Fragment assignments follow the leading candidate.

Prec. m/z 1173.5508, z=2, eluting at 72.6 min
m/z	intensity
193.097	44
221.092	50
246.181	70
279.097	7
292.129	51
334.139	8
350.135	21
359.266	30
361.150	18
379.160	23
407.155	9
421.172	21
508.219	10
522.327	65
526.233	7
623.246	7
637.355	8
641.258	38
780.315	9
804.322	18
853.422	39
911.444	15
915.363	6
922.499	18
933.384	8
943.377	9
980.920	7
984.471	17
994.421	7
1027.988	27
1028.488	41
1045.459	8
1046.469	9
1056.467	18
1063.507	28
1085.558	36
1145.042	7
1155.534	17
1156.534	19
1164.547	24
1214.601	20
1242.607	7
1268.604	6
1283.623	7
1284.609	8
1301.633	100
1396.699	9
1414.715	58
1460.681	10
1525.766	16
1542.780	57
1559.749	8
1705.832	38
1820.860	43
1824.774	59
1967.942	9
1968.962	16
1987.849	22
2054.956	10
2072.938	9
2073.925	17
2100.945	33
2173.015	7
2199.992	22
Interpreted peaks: y2 = 246.181, y3 = 359.266, y4 = 522.327, y5 = 637.355, y7 = 922.499, y8 = 1085.558, y9 = 1214.601, y10 = 1301.633, y11 = 1414.715, y12 = 1542.780, y13 = 1705.832, y13²⁺ = 853.422, y14 = 1820.860, y15 = 1967.942, y15²⁺ = 984.471, y16 = 2054.956, y16²⁺ = 1027.988, y17²⁺ = 1063.507, y18²⁺ = 1145.042, b2 = 221.092, b3 = 292.129, b4 = 379.160, b5 = 526.233, b6 = 641.258, b7 = 804.322, b9 = 1045.459, b15 = 1824.774, b16 = 1987.849, b16²⁺ = 994.421, b17 = 2100.945, b18 = 2199.992, y10-H2O = 1283.623, y10-NH3 = 1284.609, y11-H2O = 1396.699, y12-NH3 = 1525.766, b4-H2O = 361.150, b5-H2O = 508.219, b6-H2O = 623.246, b8-NH3 = 915.363, a2 = 193.097, prec-H2O²⁺ = 1164.547, DY internal = 279.097, SFD internal = 350.135, DYQ internal = 407.155, ASFD internal = 421.172, y16²⁺ 13C = 1028.488, b9 13C = 1046.469, y15 13C = 1968.962
Ranking:
- GYASFDYQISEYREDYLVK, 99%
Modifications: none
Precursor error: +0.8 ppm
Explained intensity: 88%
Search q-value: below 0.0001
Protein match: Elongation factor 4 (lepA, A1BAD7)
Organism: Paracoccus denitrificans
Stretches of unproven order: R13-E14

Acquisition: Organism of origin: Paracoccus denitrificans SD1. Recorded for this sample: material: cells. Proteins were proteolysed with trypsin. Peptides were fragmented with HCD and the spectra were recorded on Orbitrap Exploris 480.